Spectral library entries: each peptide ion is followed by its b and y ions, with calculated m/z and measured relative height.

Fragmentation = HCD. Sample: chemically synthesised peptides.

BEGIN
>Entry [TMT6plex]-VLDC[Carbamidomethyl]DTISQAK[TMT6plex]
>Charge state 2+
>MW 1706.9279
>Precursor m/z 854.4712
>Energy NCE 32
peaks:
[329.239,82] = b1
[376.276,61] = y1
[442.323,36] = b2
[447.313,37] = y2
[557.350,100] = b3
[575.371,21] = y3
[662.403,66] = y4
[717.380,10] = b4
[775.488,16] = y5
[832.407,72] = b5
[876.535,52] = y6
[933.455,31] = b6
[991.562,11] = y7
[1046.539,29] = b7
[1133.571,15] = b8
[1151.593,60] = y8
[1261.630,16] = b9
[1266.620,34] = y9
[1332.667,18] = b10
[1379.704,51] = y10
END

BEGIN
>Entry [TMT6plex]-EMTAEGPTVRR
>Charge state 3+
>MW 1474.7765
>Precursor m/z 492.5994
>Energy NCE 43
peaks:
[166.114,1] = y2(2+)
[175.119,82] = y1
[215.648,4] = y3(2+)
[266.172,2] = y4(2+)
[314.698,21] = y5(2+)
[331.220,18] = y2
[343.209,100] = y6(2+)
[359.213,59] = b1
[407.730,5] = y7(2+)
[430.288,4] = y3
[443.249,5] = y8(2+)
[490.253,48] = b2
[493.773,6] = y9(2+)
[531.336,6] = y4
[559.293,11] = y10(2+)
[591.301,62] = b3
[628.389,5] = y5
[651.340,7] = b10(2+)
[662.338,43] = b4
[685.410,9] = y6
[791.381,15] = b5
[814.453,3] = y7
[848.402,9] = b6
[885.490,2] = y8
[1117.578,1] = y10
[1145.571,1] = b9
END

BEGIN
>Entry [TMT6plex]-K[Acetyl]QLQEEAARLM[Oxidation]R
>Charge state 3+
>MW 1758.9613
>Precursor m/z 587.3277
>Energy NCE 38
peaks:
[175.119,56] = y1
[200.642,1] = b1(2+)
[264.671,29] = b2(2+)
[321.213,17] = b3(2+)
[322.154,2] = y2
[367.211,13] = y6(2+)
[385.242,10] = b4(2+)
[400.276,37] = b1
[431.732,14] = y7(2+)
[435.238,5] = y3
[449.763,15] = b5(2+)
[514.285,5] = b6(2+)
[528.334,100] = b2
[585.322,5] = b8(2+)
[641.418,56] = b3
[663.372,22] = b9(2+)
[680.854,3] = y11(2+)
[719.914,15] = b10(2+)
[793.432,8] = b11(2+)
[898.520,26] = b5
[1027.562,12] = b6
[1169.636,4] = b8
END

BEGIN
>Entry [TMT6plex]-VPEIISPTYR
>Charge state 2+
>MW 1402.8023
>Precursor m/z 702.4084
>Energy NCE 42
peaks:
[175.119,57] = y1
[329.239,100] = b1
[338.182,13] = y2
[426.291,3] = b2
[439.230,2] = y3
[536.283,19] = y4
[555.334,28] = b3
[623.315,13] = y5
[668.418,22] = b4
[736.399,10] = y6
[781.502,6] = b5
[849.483,15] = y7
[868.534,4] = b6
[978.525,5] = y8
[1075.578,49] = y9
END

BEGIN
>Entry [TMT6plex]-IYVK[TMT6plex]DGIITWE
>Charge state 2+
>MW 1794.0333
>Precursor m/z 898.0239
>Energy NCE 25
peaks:
[334.140,10] = y2
[343.254,20] = b1
[435.187,8] = y3
[506.318,5] = b2
[539.339,81] = b5(2+)
[548.271,4] = y4
[605.386,6] = b3
[624.392,35] = b7(2+)
[680.934,99] = b8(2+)
[718.377,10] = y6
[731.458,100] = b9(2+)
[824.497,63] = b10(2+)
[1077.671,15] = b5
[1190.662,5] = y8
[1247.776,7] = b7
[1360.860,4] = b8
[1452.794,3] = y10
END

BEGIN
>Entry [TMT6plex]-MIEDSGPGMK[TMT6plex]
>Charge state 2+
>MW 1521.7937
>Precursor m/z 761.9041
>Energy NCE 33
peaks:
[361.211,57] = b1
[376.276,100] = y1
[474.295,24] = b2
[507.316,14] = y2
[603.337,24] = b3
[661.390,38] = y4
[718.364,86] = b4
[805.444,81] = y6
[862.418,19] = b6
[920.471,19] = y7
[1016.492,5] = b8
[1049.513,19] = y8
[1147.532,24] = b9
[1162.598,19] = y9
END

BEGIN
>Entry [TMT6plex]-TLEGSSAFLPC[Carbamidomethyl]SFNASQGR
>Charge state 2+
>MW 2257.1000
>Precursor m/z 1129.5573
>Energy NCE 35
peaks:
[175.119,25] = y1
[232.140,12] = y2
[331.218,88] = b1
[360.199,9] = y3
[444.302,54] = b2
[447.231,17] = y4
[518.268,18] = y5
[573.345,72] = b3
[630.366,25] = b4
[632.311,10] = y6
[692.327,3] = y12(2+)
[717.398,30] = b5
[779.379,7] = y7
[804.430,42] = b6
[866.411,14] = y8
[875.467,67] = b7
[1022.536,87] = b8
[1026.442,7] = y9
[1123.495,100] = y10
[1135.620,59] = b9
[1236.579,21] = y11
[1383.647,14] = y12
[1454.685,10] = y13
[1541.717,7] = y14
[1628.749,4] = y15
[1685.770,12] = y16
[1814.813,5] = y17
[1927.897,2] = y18
END